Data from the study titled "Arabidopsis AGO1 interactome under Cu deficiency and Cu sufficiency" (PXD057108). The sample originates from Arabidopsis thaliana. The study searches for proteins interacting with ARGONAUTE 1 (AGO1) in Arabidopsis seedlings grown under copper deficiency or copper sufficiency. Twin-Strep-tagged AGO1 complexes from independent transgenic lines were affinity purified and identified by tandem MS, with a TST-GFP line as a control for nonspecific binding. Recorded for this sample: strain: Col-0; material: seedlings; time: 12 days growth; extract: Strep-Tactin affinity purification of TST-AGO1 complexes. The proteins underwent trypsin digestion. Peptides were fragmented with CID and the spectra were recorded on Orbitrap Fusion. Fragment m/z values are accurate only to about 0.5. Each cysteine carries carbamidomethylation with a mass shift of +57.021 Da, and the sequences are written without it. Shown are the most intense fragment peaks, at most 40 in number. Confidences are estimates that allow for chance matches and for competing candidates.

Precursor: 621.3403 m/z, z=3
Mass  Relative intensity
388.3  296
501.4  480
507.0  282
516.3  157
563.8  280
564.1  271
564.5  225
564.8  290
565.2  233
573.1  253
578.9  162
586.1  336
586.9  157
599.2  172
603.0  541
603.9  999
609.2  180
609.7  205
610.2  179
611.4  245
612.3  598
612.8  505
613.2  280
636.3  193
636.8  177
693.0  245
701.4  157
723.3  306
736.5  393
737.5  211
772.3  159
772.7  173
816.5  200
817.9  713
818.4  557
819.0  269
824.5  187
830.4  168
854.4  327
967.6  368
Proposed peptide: AGVYSLEVVKDGQILDR 0.99
Mods: none; Molecular formula: C82H136N22O27; Monoisotopic mass: 1860.9945 Da; Measured neutral mass: 1860.999 Da; Stretches of unproven order: A1-G2, E7-K10, G12-Q13, I14-R17
Labelled peaks:
y4 516.3
y6 +GQ 701.4
y7 +D 816.5
y11^2+ 636.3
y12^2+ +L 693.0
y13^2+ +S 736.5
y14^2+ +Y 817.9
y15^3+ +V 578.9